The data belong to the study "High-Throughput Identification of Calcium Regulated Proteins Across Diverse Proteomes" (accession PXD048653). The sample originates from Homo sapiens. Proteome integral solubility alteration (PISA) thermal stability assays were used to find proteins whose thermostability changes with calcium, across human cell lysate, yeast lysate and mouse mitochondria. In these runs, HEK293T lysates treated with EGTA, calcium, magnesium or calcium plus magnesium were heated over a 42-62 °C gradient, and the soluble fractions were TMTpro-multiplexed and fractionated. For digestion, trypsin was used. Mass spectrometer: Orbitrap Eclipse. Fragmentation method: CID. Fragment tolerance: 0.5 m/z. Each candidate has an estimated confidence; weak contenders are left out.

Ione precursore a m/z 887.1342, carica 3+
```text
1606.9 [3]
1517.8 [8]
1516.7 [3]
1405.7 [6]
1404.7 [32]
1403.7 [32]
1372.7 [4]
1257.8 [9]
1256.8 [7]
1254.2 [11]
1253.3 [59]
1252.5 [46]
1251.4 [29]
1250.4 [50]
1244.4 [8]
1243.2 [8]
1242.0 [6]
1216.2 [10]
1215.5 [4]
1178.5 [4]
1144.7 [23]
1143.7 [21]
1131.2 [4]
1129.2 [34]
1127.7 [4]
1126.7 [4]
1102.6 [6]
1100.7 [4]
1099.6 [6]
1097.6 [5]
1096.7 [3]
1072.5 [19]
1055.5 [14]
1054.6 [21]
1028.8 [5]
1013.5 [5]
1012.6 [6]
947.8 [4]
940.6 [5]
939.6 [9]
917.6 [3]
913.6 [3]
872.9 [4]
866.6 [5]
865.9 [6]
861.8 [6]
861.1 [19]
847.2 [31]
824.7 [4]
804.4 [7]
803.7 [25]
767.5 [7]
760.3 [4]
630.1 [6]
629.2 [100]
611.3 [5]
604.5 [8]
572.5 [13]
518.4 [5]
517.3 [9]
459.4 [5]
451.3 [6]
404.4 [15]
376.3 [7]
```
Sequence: (tmtpro)-VISYGDDYADLPEYFK(tmtpro)R [very strong, 99%]
Mods: a TMTpro tag on the N-terminus and a TMTpro tag on K16
Formula: C111[13C]14H185N23[15N]4O36
Monoisotopic mass: 2658.3827 Da
Precursor error: -0.7 ppm
Share of listed intensity explained: 43%
Backbone bonds with an ion: 10 of 16
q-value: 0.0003
Species: Homo sapiens
Residues whose order the peaks leave open: G5-D6, Y8-D10, P12-E13, Y14-K16
Assignments: 376.3 -> a_1; 404.4 -> b_1; 459.4 -> y_4++; 517.3 -> b_2; 572.5 -> y_6++; 604.5 -> b_3; 629.2 -> y_7++; 767.5 -> b_4; 803.7 -> y_10++; 861.1 -> y_11++; 917.6 -> y_4; 939.6 -> b_6; 940.6 -> b_6 M+1; 1054.6 -> b_7; 1055.5 -> b_7 M+1; 1126.7 -> y_6-NH3; 1143.7 -> y_6; 1243.2 -> b_16++; 1256.8 -> y_7; 1403.7 -> b_10; 1404.7 -> b_10 M+1; 1516.7 -> b_11